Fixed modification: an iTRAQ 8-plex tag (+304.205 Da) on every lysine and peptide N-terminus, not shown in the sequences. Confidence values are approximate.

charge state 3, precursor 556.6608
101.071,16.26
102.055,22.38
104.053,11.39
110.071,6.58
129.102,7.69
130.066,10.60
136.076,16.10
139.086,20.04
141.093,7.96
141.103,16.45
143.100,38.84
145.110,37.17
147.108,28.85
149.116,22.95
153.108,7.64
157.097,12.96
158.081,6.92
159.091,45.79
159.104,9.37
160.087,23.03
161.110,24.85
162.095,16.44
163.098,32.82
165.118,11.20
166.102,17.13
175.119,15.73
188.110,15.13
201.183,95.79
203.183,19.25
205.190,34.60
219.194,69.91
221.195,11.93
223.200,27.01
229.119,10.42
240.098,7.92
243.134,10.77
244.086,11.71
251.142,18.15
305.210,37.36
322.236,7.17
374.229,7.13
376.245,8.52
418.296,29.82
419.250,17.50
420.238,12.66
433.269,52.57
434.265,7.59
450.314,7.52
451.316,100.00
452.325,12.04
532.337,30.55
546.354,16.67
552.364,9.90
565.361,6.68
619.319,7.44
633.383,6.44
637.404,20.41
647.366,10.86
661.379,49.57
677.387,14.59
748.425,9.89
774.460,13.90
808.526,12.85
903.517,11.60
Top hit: QVELEQWK
Confidence: fairly confident
PTMs: only the fixed ones | Chemical formula: C62[13C]14H122N18[15N]2O21 | Monoisotopic mass: 1666.9504 Da | Intensity explained: 29% | Source protein: Cytochrome c oxidase assembly factor 3 (A0A3Q1G721) | Residues: 34-41 | Organism: Acanthochromis polyacanthus | Residues whose order the peaks leave open: E5-W7
Peak assignments: 101.071: Imm-Q, 102.055: Imm-E, 159.091: Imm-W, 305.210: cleaved tag, 433.269: b1, 451.316: y1, 532.337: b2, 633.383: a3, 661.379: b3, 748.425: y3-17, 774.460: b4

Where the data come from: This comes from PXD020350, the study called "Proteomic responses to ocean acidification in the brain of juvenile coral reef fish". The sample was sourced from Acanthochromis polyacanthus. Recorded for this sample: material: whole brain; time: juvenile, 5 weeks old; extract: protein, tryptic peptides, SCX fractionated; mixed channels: control and elevated CO2 (short-term, long-term, inter-generational) for sensitive and tolerant parental phenotypes. Enzymatic digestion was performed using trypsin. The measurements were made on Q Exactive HF.